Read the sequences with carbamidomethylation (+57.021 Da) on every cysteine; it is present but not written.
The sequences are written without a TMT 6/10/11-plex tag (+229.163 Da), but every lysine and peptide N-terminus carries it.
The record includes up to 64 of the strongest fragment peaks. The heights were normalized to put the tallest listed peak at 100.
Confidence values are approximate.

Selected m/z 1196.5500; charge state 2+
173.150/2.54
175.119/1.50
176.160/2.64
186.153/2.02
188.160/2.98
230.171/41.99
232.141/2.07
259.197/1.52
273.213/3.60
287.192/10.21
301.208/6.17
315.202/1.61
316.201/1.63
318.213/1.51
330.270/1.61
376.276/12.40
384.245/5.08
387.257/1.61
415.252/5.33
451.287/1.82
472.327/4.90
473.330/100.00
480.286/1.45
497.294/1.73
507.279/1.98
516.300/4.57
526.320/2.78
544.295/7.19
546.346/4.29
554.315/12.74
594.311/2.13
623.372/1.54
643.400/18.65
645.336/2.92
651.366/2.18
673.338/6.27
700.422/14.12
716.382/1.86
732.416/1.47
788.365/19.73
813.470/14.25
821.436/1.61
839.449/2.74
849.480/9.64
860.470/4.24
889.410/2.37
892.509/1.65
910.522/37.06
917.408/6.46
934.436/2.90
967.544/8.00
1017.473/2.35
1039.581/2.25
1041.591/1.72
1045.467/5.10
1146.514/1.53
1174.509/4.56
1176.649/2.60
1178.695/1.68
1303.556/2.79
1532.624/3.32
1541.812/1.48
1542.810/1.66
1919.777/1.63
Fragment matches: {"230.17": "whole tag", "273.21": "a1", "301.21": "b1", "376.28": "y1", "387.26": "a2", "415.25": "b2", "473.33": "y2", "516.30": "a3", "544.30": "b3", "673.34": "b4", "732.42": "y5", "788.37": "b5", "860.47": "y7", "889.41": "a6", "917.41": "b6", "1017.47": "a7", "1045.47": "b7", "1146.51": "a8", "1174.51": "b8", "1303.56": "b9", "1532.62": "b12", "1919.78": "b17"}
Best match: ANEEDEQEEGGDGASGDPK
How sure: 0.99
Modifications: only the fixed ones | Formula: C90[13C]8H152N24[15N]2O43 | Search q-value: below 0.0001 | Source protein: 28 kDa heat- and acid-stable phosphoprotein (Pdap1, Q3UHX2) | Position in protein: 34-52

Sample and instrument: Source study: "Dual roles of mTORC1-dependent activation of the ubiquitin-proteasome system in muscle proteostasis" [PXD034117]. The sample material stems from Mus musculus. Sample details: material: skeletal muscle. The protease used was trypsin. The spectra were recorded on Q Exactive HF.